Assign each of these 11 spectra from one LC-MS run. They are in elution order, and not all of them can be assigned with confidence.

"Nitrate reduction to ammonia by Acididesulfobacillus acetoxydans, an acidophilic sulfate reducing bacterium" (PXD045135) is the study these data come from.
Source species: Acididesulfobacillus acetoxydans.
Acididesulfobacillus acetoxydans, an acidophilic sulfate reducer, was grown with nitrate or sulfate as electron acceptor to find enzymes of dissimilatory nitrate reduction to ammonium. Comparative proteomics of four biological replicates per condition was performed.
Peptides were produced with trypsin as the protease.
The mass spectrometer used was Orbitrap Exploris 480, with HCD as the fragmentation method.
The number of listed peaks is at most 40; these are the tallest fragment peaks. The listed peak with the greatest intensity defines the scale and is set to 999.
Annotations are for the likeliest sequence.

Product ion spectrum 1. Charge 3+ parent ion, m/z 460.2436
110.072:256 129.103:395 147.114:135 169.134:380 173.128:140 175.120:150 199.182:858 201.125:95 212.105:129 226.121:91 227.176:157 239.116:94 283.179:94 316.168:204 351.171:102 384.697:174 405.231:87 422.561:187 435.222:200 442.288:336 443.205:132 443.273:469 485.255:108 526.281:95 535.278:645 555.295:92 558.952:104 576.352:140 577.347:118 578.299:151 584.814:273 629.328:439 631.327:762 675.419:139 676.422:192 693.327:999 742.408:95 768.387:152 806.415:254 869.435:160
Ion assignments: none
Candidate peptides: unassigned
Precursor neutral mass: 1377.709 Da

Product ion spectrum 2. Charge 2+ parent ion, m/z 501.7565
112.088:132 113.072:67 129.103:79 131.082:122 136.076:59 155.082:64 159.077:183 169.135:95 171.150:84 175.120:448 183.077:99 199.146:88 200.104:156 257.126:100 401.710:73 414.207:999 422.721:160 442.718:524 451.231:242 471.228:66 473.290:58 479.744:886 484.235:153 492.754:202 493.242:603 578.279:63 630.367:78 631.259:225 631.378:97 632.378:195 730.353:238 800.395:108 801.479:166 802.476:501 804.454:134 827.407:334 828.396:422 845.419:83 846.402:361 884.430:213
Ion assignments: none
Candidate peptides: no peptide assigned
Precursor neutral mass: 1001.498 Da

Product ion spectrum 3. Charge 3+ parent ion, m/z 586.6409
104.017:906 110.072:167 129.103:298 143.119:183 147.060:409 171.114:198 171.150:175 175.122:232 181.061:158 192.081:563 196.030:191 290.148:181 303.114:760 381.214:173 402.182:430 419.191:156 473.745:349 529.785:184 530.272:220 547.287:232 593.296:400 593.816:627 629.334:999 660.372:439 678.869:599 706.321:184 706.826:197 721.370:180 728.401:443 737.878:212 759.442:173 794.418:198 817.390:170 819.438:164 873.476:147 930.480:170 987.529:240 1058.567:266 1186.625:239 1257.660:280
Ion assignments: 1186.625 (y9), 593.816 (y9^2), 1257.660 (y10), 629.334 (y10^2), 678.869 (y11^2), 129.103 (y1-H2O)
Candidate peptides:
- DAGASVAEIWPDRRSK | 0.60
Precursor neutral mass: 1756.901 Da

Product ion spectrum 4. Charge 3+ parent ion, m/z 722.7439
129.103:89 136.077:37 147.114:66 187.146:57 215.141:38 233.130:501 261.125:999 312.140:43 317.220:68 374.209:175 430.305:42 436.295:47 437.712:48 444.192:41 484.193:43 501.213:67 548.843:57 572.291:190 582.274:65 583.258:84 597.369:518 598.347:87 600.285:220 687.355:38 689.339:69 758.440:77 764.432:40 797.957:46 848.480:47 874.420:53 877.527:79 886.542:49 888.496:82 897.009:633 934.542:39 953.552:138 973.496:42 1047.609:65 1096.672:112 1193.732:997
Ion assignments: none
Candidate peptides: no confident match
Precursor neutral mass: 2165.210 Da

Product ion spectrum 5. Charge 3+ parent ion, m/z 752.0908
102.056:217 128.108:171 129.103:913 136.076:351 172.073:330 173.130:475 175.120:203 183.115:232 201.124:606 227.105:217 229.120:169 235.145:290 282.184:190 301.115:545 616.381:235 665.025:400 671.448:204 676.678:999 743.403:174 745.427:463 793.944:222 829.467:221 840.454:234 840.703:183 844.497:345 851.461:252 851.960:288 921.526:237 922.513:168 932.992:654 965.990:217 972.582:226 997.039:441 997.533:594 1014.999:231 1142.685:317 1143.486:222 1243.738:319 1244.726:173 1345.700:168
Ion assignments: none
Candidate peptides: none found
Precursor neutral mass: 2253.251 Da

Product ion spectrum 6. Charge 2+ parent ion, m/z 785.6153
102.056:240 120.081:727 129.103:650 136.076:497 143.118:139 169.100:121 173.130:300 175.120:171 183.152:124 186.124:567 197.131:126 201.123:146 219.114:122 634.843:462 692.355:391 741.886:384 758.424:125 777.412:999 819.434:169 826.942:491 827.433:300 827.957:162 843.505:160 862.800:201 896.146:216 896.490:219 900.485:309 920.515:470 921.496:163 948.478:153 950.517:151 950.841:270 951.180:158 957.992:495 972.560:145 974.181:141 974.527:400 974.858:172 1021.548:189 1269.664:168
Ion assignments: none
Candidate peptides: not identified
Precursor neutral mass: 1569.216 Da

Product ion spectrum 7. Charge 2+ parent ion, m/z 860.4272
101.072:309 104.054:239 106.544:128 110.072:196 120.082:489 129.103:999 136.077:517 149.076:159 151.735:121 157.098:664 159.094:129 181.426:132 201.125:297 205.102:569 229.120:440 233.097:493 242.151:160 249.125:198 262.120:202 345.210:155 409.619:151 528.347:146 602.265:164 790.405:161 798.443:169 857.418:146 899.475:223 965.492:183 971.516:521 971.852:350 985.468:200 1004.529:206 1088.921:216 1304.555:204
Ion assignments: none
Candidate peptides: no confident match
Precursor neutral mass: 1718.840 Da

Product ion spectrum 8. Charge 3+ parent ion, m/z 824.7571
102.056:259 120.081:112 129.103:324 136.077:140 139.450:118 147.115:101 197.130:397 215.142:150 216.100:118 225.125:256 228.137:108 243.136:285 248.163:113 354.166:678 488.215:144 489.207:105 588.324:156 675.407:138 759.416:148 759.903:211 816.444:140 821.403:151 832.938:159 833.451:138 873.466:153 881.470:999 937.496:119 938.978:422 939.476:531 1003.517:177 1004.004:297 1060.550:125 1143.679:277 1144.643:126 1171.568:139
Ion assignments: none
Candidate peptides: none found
Precursor neutral mass: 2471.249 Da

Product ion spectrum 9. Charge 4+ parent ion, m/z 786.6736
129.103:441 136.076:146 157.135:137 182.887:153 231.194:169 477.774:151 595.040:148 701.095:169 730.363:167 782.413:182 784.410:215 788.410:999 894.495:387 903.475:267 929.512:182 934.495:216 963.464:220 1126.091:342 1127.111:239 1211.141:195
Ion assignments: none
Candidate peptides: no peptide assigned
Precursor neutral mass: 3142.665 Da

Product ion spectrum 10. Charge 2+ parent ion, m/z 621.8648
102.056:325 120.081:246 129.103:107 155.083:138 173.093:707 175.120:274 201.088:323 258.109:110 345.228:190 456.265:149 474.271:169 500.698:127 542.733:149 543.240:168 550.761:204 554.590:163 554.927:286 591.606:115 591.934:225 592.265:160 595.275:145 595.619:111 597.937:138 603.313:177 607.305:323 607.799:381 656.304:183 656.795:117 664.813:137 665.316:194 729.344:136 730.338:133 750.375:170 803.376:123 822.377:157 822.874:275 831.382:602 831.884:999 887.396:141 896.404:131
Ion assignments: none
Candidate peptides: no confident match
Precursor neutral mass: 1241.715 Da

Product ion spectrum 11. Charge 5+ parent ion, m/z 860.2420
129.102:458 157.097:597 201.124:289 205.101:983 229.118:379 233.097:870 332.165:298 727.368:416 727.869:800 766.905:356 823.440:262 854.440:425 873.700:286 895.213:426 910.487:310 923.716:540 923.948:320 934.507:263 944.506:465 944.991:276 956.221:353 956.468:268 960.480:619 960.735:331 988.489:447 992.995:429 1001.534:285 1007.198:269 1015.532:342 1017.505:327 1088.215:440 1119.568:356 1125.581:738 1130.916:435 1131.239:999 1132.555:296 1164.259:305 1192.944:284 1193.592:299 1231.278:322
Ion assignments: none
Candidate peptides: unknown
Precursor neutral mass: 4296.174 Da